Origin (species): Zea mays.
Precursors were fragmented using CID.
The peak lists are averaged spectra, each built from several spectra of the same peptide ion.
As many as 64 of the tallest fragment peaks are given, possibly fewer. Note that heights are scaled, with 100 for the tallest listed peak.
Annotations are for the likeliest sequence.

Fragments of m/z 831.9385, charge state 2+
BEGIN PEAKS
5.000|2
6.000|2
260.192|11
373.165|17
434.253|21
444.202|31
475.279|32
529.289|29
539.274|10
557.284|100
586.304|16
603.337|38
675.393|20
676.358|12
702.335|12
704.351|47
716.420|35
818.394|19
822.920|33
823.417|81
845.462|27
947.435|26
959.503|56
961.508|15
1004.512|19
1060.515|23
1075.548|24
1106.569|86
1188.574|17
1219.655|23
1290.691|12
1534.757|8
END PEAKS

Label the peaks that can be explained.
260.192 [y2 +LK]; 475.279 [y4 +SQ]; 603.337 [y5 +Q]; 716.420 [y6 +I]; 845.462 [y7 +E]; 959.503 [y8 +N]; 1106.569 [y9 +F]; 1219.655 [y10 +I]; 1290.691 [y11 +A]; 1534.757 [y13 +DE]; 373.165 [b3 +KDE]; 444.202 [b4 +A]; 557.284 [b5 +I]; 704.351 [b6 +F]; 818.394 [b7 +N]; 947.435 [b8 +E]; 1060.515 [b9 +I]; 1188.574 [b10 +Q]; 702.335 [b12^2 +SQ]; 539.274 [b5-H2O]; 529.289 [a5]; 676.358 [a6]; 822.920 [parent-H2O^2]; 823.417 [parent-NH3^2]

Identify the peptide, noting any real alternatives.
KDEAIFNEIQSQLK - 99%

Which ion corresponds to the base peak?
m/z 557.284 is identified as b5, representing the first 5 residues (KDEAI), charge 1+.